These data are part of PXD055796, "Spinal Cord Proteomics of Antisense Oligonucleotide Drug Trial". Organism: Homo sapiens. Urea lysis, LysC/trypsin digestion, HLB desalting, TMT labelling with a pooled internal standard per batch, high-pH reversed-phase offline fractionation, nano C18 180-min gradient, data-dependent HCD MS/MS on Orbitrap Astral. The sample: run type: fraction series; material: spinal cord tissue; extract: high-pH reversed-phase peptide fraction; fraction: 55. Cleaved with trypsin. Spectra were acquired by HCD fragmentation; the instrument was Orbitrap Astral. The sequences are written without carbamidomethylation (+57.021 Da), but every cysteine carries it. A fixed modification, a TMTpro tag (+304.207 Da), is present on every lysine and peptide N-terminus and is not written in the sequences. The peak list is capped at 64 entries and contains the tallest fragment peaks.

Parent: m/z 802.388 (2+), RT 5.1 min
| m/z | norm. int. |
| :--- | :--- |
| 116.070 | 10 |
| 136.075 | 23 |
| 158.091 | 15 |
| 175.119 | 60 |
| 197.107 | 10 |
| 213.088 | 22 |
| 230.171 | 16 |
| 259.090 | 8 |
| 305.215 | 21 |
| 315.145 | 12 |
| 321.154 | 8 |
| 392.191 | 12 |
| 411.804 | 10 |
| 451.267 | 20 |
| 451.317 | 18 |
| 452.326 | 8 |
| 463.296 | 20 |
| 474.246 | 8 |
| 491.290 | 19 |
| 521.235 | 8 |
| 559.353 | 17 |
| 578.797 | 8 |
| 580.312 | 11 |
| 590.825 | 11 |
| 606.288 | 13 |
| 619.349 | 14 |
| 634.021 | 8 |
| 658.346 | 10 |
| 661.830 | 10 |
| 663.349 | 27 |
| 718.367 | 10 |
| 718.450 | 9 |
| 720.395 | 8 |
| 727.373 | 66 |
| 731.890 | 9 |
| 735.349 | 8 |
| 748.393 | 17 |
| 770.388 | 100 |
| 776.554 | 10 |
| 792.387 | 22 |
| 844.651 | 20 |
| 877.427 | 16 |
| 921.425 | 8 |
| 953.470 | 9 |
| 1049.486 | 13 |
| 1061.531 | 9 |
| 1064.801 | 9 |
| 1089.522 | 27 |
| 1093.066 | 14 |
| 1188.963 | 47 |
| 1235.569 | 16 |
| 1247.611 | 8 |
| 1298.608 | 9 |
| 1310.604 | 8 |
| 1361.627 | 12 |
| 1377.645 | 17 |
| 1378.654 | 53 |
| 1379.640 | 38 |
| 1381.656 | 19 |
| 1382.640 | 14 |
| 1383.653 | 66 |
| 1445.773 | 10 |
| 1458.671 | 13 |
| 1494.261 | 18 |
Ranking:
1. WQEEM[+15.9949]ELYR - 0.99
Mods: oxidation on M5; Elemental formula: C65[13C]7H107N15[15N]2O22S; Theoretical neutral mass: 1602.7673 Da; Protein match: Apolipoprotein A-I (APOA1, P02647); Position in protein: 132-140; Neutral mass: 1602.761 Da; Stretches of unproven order: L7-Y8
Peak labels:
imm. Y 136.075
y1-17 158.091
y1 175.119
tag ion 305.215
y2-17 321.154
y3 451.267
a1 463.296
b1 491.290
y4 580.312
b2 619.349
y5-64 663.349
a3 720.395
b3 748.393
parent-64(2+) 770.388
y6-64 792.387
b4 877.427
y7-64 921.425
y8-64 1049.486
b6-64 1089.522